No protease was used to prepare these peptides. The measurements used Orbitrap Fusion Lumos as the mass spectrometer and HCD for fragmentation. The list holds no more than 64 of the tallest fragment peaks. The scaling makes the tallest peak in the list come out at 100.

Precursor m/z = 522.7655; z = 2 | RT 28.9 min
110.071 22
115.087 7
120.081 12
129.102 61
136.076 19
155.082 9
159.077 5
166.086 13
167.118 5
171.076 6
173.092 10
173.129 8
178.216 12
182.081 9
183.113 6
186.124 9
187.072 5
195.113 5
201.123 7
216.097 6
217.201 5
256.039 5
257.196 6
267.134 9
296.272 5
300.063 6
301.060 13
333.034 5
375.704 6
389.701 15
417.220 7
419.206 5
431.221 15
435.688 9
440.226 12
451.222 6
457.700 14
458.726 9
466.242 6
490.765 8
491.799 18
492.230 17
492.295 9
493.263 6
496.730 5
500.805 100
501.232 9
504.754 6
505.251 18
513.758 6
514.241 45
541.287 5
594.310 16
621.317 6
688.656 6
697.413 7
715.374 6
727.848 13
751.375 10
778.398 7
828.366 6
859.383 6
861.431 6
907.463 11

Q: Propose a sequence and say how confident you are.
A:
1) HQRATPSTF	98%

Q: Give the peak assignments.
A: 110.071 imm H, 120.081 imm F, 166.086 y1, 267.134 y2, 389.701 b7²⁺, 431.221 b8-H2O²⁺, 440.226 b8²⁺, 451.222 y4, 493.263 b4, 513.758 parent-H2O²⁺, 594.310 b5, 778.398 b7, 861.431 b8-H2O, 907.463 y8

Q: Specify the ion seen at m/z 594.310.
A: That peak, m/z 594.310, is b5: the first 5 residues (HQRAT), charge 1+.

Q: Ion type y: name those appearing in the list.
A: y1, y2, y4 and y8.

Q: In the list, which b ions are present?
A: b4, b5, b7 and b8.